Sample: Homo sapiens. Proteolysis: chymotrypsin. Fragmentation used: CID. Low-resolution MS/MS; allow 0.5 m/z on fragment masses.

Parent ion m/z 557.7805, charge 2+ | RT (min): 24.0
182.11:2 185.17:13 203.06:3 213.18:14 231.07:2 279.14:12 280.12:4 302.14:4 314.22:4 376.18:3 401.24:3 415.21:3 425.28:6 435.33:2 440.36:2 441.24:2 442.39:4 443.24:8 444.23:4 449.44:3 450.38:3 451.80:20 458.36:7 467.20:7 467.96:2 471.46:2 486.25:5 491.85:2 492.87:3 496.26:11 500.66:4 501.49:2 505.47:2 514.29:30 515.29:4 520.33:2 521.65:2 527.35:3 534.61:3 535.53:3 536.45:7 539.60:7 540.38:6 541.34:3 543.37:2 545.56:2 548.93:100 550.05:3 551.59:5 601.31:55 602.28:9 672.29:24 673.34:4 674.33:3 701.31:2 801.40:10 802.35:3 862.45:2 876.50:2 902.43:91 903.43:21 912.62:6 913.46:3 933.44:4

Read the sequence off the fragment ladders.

The precursor's neutral mass is 1113.546 Da, given m/z 557.7805 and charge 2+.

y series, C-terminal residue first, counted from water plus a proton (19.018):
y1 182.11: +163.09 = Y
y3 376.18: +194.07 = a gap (could be G + H, or P + P, in either order)
y5 601.31: +225.13 = a gap (could be K/Q + P, in either order)
y6 672.29: +70.98 = A
y7 801.40: +129.11 = E
y8 902.43: +101.03 = T
The whole peptide (MH+) lies 212.12 above the last y ion, matching a gap (could be D + P, or L/I + V, in either order)

b ions, from the N-terminus, starting at a proton (1.007):
b2 213.18: +212.17 = a gap (could be D + P, or L/I + V, in either order)
b3 314.22: +101.04 = T
b4 443.24: +129.02 = E
b5 514.29: +71.05 = A
b? 876.50: +362.21 = a stretch that the mass alone does not identify
b? 933.44: +56.94 = G
Going from the last b ion to the whole peptide (MH+ minus water): 163.10 = Y

Joining the ladders at b 876.50 and y 376.18: 137.12 = H

From these steps alone: [212.17]TEA[225.13]HGY.

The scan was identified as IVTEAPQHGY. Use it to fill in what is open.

IV accounts for the 212.17 gap (calc. 212.152).
PQ accounts for the 225.13 gap (calc. 225.111).
Total: 1113.545 Da calculated, 1113.546 Da from the precursor.

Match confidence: very high, 99%
What each peak is: 182.11 (y1+ +Y) | 376.18 (y3+ +HG) | 601.31 (y5+ +PQ) | 672.29 (y6+ +A) | 801.40 (y7+ +E) | 401.24 (y7++) | 902.43 (y8+ +T) | 451.80 (y8++) | 213.18 (b2+ +IV) | 314.22 (b3+ +T) | 443.24 (b4+ +E) | 514.29 (b5+ +A) | 876.50 (b8+ +PQH) | 933.44 (b9+ +G) | 425.28 (b4-H2O+) | 496.26 (b5-H2O+) | 185.17 (a2+) | 415.21 (a4+) | 548.93 (prec-H2O++) | 515.29 (b5+ isotope) | 602.28 (y5+ isotope) | 673.34 (y6+ isotope) | 802.35 (y7+ isotope) | 903.43 (y8+ isotope)